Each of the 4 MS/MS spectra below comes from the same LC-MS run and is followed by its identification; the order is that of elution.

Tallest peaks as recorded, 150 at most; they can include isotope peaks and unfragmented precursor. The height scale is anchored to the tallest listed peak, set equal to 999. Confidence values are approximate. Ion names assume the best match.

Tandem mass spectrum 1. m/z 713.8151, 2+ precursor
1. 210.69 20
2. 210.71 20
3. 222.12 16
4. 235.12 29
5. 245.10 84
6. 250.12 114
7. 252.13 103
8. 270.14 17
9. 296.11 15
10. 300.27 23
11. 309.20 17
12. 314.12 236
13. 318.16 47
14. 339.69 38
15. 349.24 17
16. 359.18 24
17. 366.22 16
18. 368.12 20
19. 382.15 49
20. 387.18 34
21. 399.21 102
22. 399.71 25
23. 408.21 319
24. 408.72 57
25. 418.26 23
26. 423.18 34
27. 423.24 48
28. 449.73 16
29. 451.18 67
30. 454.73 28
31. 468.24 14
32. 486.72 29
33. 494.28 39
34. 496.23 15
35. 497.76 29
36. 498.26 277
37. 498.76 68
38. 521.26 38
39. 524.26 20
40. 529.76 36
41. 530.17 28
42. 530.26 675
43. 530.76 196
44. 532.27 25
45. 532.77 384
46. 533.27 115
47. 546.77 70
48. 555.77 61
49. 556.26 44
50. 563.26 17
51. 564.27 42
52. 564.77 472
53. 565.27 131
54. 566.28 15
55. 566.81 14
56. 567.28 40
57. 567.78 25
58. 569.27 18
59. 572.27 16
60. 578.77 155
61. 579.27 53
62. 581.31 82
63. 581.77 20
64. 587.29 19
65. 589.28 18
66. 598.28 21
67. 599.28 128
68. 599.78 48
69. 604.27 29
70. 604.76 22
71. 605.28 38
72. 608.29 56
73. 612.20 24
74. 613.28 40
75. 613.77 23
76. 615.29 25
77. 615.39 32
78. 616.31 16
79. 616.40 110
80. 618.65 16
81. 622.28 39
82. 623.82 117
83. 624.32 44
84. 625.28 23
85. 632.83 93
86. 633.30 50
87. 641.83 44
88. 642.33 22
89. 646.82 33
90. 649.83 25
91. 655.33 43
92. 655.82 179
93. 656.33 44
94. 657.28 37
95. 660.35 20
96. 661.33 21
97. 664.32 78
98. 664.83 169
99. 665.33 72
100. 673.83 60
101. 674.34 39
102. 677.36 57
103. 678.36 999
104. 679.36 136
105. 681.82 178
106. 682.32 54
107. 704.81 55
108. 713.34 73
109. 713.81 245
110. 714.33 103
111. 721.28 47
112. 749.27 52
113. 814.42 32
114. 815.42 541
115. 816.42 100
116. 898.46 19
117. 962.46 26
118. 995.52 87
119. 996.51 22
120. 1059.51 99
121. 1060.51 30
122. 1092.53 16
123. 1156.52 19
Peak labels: y2 +QR(+6) 309.20; y3 +G 366.22; y4 +G 423.24; y5 +A 494.28; y6 +S 581.31; y7 +P 678.36; y7(2+) 339.69; y8 +H 815.42; y8(2+) 408.21; y9 +M(ox) 962.46; y10 +P 1059.51; y10(2+) 530.26; y12(2+) +SS(ph) 657.28; b3 +ISS(ph) 368.12; b5 +PM(ox) 612.20; b6 +H 749.27; y7-H2O 660.35; y7-NH3 661.33; y8-H2O(2+) 399.21; y9-CH4SO 898.46; y10-CH4SO 995.52; y10-CH4SO(2+) 498.26; y10-H2O(2+) 521.26; y11-H3PO4(2+) 564.77; y12-H3PO4(2+) 608.29; y12-CH4SO(2+) 625.28; b3-H3PO4 270.14; a6 721.28; parent-H3PO4(2+) 664.83; parent-CH4SO(2+) 681.82; parent-H2O(2+) 704.81; parent(2+) 713.81; HP internal 235.12; PM(ox) internal 245.10; PM(ox)H internal 382.15; y8-H2O(2+)+i 399.71; y8(2+)+i 408.72; y10-CH4SO(2+)+i 498.76; y10(2+)+i 530.76; y11-H3PO4(2+)+i 565.27; parent-H3PO4(2+)+i 665.33; y7+i 679.36; parent-CH4SO(2+)+i 682.32; y8+i 816.42; y10-CH4SO+i 996.51; y10+i 1060.51
ID: ISS(ph)PM(ox)HPSAGGQR(+6)
Assignment confidence: firm
Formula: C48[13C]6H90N19O22PS | Precursor mass error: -0.8 ppm | Protein's organism: Homo sapiens | Order taken from the database: S2-S3, Q12-R13

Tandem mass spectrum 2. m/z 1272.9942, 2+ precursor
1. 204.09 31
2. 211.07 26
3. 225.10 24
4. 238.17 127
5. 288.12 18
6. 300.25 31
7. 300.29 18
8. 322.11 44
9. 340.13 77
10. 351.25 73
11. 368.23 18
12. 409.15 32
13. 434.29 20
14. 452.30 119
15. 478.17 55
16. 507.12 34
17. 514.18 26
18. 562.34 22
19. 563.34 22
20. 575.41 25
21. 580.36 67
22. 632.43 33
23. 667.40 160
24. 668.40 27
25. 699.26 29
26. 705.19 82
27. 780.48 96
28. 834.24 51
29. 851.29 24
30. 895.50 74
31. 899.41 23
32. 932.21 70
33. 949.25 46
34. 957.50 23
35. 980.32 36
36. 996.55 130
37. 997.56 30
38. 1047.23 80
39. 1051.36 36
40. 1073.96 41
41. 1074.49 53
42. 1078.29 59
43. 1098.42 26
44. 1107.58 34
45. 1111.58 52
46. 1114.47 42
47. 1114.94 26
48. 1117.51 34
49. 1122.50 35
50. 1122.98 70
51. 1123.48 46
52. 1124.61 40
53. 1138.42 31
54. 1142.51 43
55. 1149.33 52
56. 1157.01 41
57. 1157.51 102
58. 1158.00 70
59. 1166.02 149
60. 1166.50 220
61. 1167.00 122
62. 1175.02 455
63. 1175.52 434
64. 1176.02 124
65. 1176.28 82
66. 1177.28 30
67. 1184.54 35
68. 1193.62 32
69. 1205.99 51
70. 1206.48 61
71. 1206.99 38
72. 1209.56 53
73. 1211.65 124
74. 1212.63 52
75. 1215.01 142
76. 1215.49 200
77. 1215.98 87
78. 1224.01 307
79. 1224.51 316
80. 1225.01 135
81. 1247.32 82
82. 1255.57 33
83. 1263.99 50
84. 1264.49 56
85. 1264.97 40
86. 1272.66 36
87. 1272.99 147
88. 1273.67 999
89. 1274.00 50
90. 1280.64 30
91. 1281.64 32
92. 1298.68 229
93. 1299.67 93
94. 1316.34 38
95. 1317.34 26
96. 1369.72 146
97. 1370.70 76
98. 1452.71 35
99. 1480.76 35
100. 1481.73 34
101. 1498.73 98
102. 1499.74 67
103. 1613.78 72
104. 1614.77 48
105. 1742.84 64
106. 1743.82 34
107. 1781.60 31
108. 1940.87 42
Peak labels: y2 +SK(+4) 238.17; y3 +I 351.25; y4 +T 452.30; y5 +Q 580.36; y6 +S 667.40; y7 +L 780.48; y8 +D 895.50; y9 +T 996.55; y10 +Q 1124.61; y11 +S 1211.65; y12 +S 1298.68; y13 +A 1369.72; y14 +E 1498.73; y15 +D 1613.78; y16 +E 1742.84; y21(2+) 1215.49; b3 +DSH 340.13; b4 +S(ph) 507.12; b7 +S(ph)EE 932.21; b8 +D 1047.23; b9 +E 1176.28; b10 +A 1247.32; y4-H2O 434.29; y5-H2O 562.34; y5-NH3 563.34; y10-NH3 1107.58; y11-H2O 1193.62; y12-NH3 1281.64; y14-H2O 1480.76; y14-NH3 1481.73; y18-H3PO4 1940.87; y20-H3PO4(2+) 1122.98; y21-H3PO4(2+) 1166.50; b3-H2O 322.11; b4-H3PO4 409.15; b6-H3PO4 705.19; b7-H3PO4 834.24; b8-H3PO4 949.25; b9-H3PO4 1078.29; b10-H3PO4 1149.33; b11-H2O 1316.34; parent-H3PO4(2+) 1224.01; parent-H2O(2+) 1263.99; parent(2+) 1272.99; SH internal 225.10; EAS internal 288.12; y6+i 668.40; y9+i 997.56; y20-H3PO4(2+)+i 1123.48; y21-H3PO4(2+)+i 1167.00; b9+i 1177.28; parent-H3PO4(2+)+i 1224.51; parent-H3PO4(2+)+2i 1225.01; parent-H2O(2+)+i 1264.49; y12+i 1299.67; b11-H2O+i 1317.34; y14+i 1499.74
ID: DSHS(ph)S(ph)EEDEASSQTDLSQTISK(+4)
Assignment confidence: firm
Formula: C93H147[2H]4N27O52P2 | Precursor mass error: +0.4 ppm | Protein's organism: Homo sapiens | Order taken from the database: S2-H3, S5-E6, S21-K22

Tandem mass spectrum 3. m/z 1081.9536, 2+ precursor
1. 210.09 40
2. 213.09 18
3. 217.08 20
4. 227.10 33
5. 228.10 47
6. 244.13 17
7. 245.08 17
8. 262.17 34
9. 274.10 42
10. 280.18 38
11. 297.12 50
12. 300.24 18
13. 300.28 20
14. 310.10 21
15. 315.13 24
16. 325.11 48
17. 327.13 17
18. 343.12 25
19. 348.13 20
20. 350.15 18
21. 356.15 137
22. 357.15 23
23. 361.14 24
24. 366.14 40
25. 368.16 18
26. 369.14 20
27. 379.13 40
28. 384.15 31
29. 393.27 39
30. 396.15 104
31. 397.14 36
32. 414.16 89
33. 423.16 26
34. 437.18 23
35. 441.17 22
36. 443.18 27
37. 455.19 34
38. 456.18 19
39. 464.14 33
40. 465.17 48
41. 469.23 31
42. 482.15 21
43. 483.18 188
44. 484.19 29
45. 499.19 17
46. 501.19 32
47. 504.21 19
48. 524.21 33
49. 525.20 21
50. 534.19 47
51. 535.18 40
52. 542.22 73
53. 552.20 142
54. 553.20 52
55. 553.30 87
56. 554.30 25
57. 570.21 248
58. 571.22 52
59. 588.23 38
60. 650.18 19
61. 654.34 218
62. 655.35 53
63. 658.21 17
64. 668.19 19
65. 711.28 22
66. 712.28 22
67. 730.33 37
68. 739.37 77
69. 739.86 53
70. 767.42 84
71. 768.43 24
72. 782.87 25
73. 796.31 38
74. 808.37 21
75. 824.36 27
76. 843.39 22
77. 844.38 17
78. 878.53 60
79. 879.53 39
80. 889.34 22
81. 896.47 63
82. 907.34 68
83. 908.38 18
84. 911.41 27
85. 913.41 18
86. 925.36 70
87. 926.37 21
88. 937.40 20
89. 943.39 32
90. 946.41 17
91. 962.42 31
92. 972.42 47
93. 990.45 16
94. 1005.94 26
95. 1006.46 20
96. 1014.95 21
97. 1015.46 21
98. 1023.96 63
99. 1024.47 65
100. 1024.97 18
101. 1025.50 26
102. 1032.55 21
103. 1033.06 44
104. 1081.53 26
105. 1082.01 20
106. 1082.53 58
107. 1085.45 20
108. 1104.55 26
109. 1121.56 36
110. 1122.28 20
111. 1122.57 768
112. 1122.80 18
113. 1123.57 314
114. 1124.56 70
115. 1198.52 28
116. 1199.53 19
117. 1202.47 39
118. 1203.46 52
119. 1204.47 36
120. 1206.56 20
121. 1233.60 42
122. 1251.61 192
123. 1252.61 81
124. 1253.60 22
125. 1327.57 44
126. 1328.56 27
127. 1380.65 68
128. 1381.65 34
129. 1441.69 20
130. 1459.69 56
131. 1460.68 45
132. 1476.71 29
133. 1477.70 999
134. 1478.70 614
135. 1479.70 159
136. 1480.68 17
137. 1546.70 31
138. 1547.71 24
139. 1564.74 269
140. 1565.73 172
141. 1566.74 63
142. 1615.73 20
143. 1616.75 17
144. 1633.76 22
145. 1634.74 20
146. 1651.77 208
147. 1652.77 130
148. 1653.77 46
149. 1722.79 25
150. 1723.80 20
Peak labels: y2 +EK(+4) 280.18; y3 +L 393.27; y4 +C(cam) 553.30; y5 +T 654.34; y6 +I 767.42; y7 +E 896.47; y9 +PE 1122.57; y10 +E 1251.61; y11 +E 1380.65; y12 +P 1477.70; y13 +S 1564.74; y13(2+) 782.87; y14 +S 1651.77; b3 +GES 274.10; y2-H2O 262.17; y9-H2O 1104.55; y10-H2O 1233.60; y12-H2O 1459.69; y14-H2O 1633.76; y14-NH3 1634.74; b4-H3PO4 343.12; b5-H3PO4 414.16; b6-H3PO4 501.19; b7-H3PO4 588.23; b7-H2O 668.19; ES internal 217.08; PE internal 227.10; PEE internal 356.15; SPEE internal 443.18; PEEI internal 469.23; EITC(cam) internal 504.21; PEEPEE internal 711.28; PEE internal+i 357.15; y4+i 554.30; y5+i 655.35; y6+i 768.43; y9+i 1123.57; y9+2i 1124.56; y10+i 1252.61; y10+2i 1253.60; y11+i 1381.65; y12-H2O+i 1460.68; y12+i 1478.70; y12+2i 1479.70; y13+i 1565.73; y13+2i 1566.74; y14+i 1652.77; y14+2i 1653.77
ID: GESS(ph)ASSPEEPEEITC(cam)LEK(+4)
Assignment confidence: good
Lower-ranked matches: GES(ph)SASSPEEPEEITC(cam)LEK(+4) - speculative
Same sequence; the site is what is uncertain.
Formula: C84H132[2H]4N21O41PS | Precursor mass error: +0.7 ppm | Protein's organism: Homo sapiens | Order taken from the database: G1-S3, S4-A5, P11-E12, E18-K19

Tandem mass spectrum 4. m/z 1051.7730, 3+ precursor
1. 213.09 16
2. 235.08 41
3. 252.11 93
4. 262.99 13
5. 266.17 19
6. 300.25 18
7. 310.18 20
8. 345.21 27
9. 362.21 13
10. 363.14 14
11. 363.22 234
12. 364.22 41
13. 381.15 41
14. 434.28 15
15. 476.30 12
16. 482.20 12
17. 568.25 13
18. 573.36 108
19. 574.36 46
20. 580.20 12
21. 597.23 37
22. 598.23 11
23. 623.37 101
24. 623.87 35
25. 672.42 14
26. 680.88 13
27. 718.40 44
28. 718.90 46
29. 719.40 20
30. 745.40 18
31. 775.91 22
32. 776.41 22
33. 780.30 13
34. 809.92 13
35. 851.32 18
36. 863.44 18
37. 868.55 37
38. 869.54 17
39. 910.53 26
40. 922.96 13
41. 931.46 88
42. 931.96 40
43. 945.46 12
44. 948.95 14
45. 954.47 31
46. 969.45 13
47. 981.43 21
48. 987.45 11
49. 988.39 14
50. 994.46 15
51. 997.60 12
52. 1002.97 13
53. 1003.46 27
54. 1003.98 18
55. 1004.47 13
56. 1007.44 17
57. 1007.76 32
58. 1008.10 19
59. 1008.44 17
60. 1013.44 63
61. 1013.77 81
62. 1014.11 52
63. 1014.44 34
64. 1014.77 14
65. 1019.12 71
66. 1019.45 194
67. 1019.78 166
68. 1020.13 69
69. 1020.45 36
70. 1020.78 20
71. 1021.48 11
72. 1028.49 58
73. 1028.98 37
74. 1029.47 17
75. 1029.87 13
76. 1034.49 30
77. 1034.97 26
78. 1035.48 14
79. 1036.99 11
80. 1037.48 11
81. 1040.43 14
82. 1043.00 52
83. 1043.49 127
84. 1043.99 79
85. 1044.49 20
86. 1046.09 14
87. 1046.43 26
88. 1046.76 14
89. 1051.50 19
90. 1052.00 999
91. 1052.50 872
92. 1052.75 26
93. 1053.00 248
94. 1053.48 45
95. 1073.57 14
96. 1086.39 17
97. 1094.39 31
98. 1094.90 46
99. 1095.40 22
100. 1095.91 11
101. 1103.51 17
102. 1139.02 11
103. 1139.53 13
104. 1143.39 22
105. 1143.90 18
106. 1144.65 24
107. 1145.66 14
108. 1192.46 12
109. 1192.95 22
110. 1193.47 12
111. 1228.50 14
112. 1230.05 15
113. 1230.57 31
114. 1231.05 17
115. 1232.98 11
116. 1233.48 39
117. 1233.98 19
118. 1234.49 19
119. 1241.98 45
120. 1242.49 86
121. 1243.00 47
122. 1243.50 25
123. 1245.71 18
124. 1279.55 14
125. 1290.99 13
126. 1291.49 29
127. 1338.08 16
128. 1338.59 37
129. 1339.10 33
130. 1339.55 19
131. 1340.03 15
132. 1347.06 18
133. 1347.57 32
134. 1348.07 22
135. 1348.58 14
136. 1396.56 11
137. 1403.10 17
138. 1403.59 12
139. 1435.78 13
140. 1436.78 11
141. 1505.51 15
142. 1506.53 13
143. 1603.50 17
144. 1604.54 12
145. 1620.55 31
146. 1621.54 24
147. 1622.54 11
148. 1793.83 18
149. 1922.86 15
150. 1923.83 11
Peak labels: y2 +DK(+4) 266.17; y3 +P 363.22; y4 +L 476.30; y5 +P 573.36; y6 +V 672.42; y8 +PV 868.55; y9 +E 997.60; y10 +F 1144.65; y13 +GPH 1435.78; y13(2+) 718.40; y14(2+) +D 775.91; y19(2+) 1034.49; b2 +NH 252.11; b3 +E 381.15; b4 +T 482.20; b5 +D 597.23; b10 1086.39; b11 +G 1143.39; b15 1603.50; b24(2+) 1290.99; y3-H2O 345.21; y12-H2O(2+) 680.88; y24-H3PO4(2+) 1230.05; y26-H3PO4(2+) 1338.08; b2-NH3 235.08; b3-H2O 363.14; b5-NH3 580.20; b8-H3PO4 780.30; b9-H3PO4 851.32; b10-H3PO4 988.39; b15-H3PO4 1505.51; b16-H3PO4 1620.55; b20-H3PO4(2+) 1029.87; b21-H3PO4(2+) 1094.39; b23-H3PO4(2+) 1192.46; b24-H3PO4(2+) 1241.98; b26-H3PO4(2+) 1347.06; parent-H3PO4(3+) 1019.12; parent-NH3(3+) 1046.09; y3+i 364.22; y5+i 574.36; b5+i 598.23; y13(2+)+i 718.90; y13(2+)+2i 719.40; parent-H3PO4(3+)+i 1019.45; parent-H3PO4(3+)+2i 1019.78; parent-NH3(3+)+i 1046.43; parent-NH3(3+)+2i 1046.76; b21-H3PO4(2+)+i 1094.90; b21-H3PO4(2+)+2i 1095.40; b21-H3PO4(2+)+3i 1095.91; y10+i 1145.66; b23-H3PO4(2+)+i 1192.95; b24(2+)+i 1291.49; y26-H3PO4(2+)+i 1338.59; y26-H3PO4(2+)+2i 1339.10; y13+i 1436.78
ID: NHETDGGS(ph)AHGDDDDDGPHFEPVVPLPDK(+4)
Assignment confidence: firm
Formula: C129H182[2H]4N37O54P | Precursor mass error: +1.2 ppm | Protein's organism: Homo sapiens | Order taken from the database: N1-H2, G6-H10, G17-H19, P22-V23, D28-K29

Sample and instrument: The sample analysed here came from Homo sapiens. Conditions of this sample: strain: Jurkat (CD22BBz CAR clone) co-incubated with NALM6; material: cells; time: 15 min co-incubation; extract: phosphopeptides (TiO2 and Fe-NTA enrichment); fraction: high pH fraction 5. Protease used: trypsin. The instrument in this experiment was Q Exactive HF-X; ions were fragmented by HCD.